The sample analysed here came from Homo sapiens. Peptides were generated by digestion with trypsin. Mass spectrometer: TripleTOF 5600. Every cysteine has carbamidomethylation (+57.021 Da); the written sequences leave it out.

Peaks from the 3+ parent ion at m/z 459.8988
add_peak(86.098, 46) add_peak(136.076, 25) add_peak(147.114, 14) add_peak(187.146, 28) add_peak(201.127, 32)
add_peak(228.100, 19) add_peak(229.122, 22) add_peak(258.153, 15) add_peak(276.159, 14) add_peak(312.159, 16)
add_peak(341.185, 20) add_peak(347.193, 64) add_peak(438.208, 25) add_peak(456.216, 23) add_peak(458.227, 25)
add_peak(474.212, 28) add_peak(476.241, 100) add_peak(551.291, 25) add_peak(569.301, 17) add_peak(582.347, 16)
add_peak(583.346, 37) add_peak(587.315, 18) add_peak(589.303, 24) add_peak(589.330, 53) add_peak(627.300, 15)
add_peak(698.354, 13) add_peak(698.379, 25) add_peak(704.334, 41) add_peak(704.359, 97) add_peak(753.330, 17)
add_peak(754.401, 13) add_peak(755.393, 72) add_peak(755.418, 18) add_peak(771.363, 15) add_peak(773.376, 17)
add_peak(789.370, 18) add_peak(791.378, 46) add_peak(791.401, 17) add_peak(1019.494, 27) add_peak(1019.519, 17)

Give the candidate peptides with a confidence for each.
GSTLDLSDLEAEK
Reliability: 99%
Alternative assignments: nothing close

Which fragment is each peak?
| m/z | ion |
|---|---|
| 147.114 | y1 |
| 276.159 | y2 |
| 347.193 | y3 |
| 476.241 | y4 |
| 589.330 | y5 |
| 704.334 | y6 |
| 791.378 | y7 |
| 1019.494 | y9 |
| 474.212 | b5 |
| 587.315 | b6 |
| 789.370 | b8 |
| 458.227 | y4-H2O |
| 773.376 | y7-H2O |
| 228.100 | b3-H2O |
| 341.185 | b4-H2O |
| 456.216 | b5-H2O |
| 569.301 | b6-H2O |
| 771.363 | b8-H2O |
| 229.122 | int(LD) |
| 86.098 | Imm-L/I |

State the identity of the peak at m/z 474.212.
The annotation at m/z 474.212 is b5, which stands for the first 5 residues (GSTLD), charge 1+.

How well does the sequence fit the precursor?
Since the calculated m/z is 459.8963, the error works out to +5.4 ppm.